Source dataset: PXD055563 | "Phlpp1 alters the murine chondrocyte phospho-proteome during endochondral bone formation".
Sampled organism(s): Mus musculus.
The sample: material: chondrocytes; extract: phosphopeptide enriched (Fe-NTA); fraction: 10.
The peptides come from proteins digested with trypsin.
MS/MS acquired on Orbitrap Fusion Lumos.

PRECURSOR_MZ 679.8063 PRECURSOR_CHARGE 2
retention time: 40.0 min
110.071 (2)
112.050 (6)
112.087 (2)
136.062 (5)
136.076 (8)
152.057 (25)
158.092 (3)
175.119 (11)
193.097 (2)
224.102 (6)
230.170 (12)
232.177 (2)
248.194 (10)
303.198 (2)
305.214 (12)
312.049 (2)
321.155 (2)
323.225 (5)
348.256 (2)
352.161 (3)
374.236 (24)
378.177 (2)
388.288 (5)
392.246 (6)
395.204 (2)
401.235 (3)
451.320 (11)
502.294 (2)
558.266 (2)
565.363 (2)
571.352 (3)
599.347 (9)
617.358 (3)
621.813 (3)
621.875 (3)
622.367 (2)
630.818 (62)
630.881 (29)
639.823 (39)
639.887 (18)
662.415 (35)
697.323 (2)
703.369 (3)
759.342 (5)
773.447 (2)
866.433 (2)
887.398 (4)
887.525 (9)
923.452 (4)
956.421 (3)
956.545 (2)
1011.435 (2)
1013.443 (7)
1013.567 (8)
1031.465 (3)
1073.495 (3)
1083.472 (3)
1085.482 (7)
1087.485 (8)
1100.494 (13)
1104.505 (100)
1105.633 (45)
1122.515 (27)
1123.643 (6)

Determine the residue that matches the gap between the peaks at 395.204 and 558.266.
A difference of 163.062 is observed; it matches tyrosine (Y), residue mass 163.063.

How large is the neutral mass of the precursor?
That works out to 1357.598 Da: (m/z − 1.00728) × 2.

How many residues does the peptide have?
The peptide is 9 residues long.

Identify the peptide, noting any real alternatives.
1. (tmtpro)-S(ph)QGGSYGYR (almost certain)

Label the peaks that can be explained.
630.818 p-H3PO4++, 305.214 cleaved tag, 175.119 y1, 136.076 Imm-Y, 759.342 y7, 887.398 y8, 923.452 b7-H3PO4, 158.092 y1-NH3, 703.369 b5-H3PO4, 866.433 b6-H3PO4, 321.155 y2-NH3, 378.177 y3-NH3, 502.294 b2-H3PO4, 112.087 Imm-R-NH3, 558.266 y4, 395.204 y3

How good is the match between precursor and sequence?
The calculated value is m/z 679.8067, and the resulting error is -0.6 ppm.

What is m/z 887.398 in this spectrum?
The ion y8 accounts for m/z 887.398: the last 8 residues (QGGSYGYR), charge 1+.

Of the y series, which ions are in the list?
y1, y3, y4, y7 and y8.

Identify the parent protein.
Cold-inducible RNA-binding protein (Cirbp, P60824), residues 146 to 154.